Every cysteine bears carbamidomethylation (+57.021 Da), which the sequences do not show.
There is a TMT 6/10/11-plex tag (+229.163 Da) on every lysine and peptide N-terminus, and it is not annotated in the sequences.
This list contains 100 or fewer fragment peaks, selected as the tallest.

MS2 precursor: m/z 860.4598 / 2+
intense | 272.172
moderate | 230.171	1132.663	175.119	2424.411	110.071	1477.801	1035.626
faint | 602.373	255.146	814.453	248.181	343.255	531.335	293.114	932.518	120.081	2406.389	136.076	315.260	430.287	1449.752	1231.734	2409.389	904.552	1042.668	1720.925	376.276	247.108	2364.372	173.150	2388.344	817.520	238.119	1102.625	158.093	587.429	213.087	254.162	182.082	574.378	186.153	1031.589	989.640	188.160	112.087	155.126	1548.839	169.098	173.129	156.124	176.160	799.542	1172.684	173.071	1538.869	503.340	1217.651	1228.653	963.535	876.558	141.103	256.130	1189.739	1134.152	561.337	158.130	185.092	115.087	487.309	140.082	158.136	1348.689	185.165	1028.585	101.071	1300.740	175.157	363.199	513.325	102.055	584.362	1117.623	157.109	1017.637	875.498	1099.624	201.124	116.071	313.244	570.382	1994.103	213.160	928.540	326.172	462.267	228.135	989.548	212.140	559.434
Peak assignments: 175.119 [y1 +R] | 272.172 [y2 +P] | 343.255 [b1 +L] | 430.287 [b2 +S] | 531.335 [b3 +T] | 602.373 [b4 +A] | 814.453 [b6 +PD] | 1028.585 [b8 +LT] | 1099.624 [b9 +A] | 157.109 [y1-H2O] | 158.093 [y1-NH3] | 254.162 [y2-H2O] | 255.146 [y2-NH3] | 513.325 [b3-H2O] | 584.362 [b4-H2O] | 315.260 [a1] | 503.340 [a3] | 574.378 [a4] | 326.172 [PDL internal] | 112.087 [imm R-NH3] | 120.081 [imm F] | 230.171 [tag ion]
Peptide: LSTAPDLTAFSDPR
Probability: 0.99
PTMs: only the fixed ones; Molecular formula: C73[13C]4H123N18[15N]O25; Calculated monoisotopic mass: 1718.9042 Da; Intensity explained: 48%; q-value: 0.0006; Protein match: Runt-related transcription factor 1 (RUNX1, Q01196); Location: 294-307; Stretches of unproven order: P5-D6, L7-T8, F10-D12

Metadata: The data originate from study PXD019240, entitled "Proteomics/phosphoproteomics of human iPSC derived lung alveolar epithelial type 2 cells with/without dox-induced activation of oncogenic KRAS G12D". organism=Homo sapiens. Sample conditions: strain: iPSC line with NKX2-1 GFP and SFTPC tdTomato reporters; material: iPSC-derived alveolar epithelial type 2 cells; genotype: doxycycline-inducible KRAS G12D in AAVS1; extract: whole proteome; tmt mix: doxycycline vs vehicle. The proteins underwent trypsin digestion. MS/MS acquired on Q Exactive HF-X. Multiply charged fragments may be listed at their singly charged m/z, since the data were charge-deconvoluted.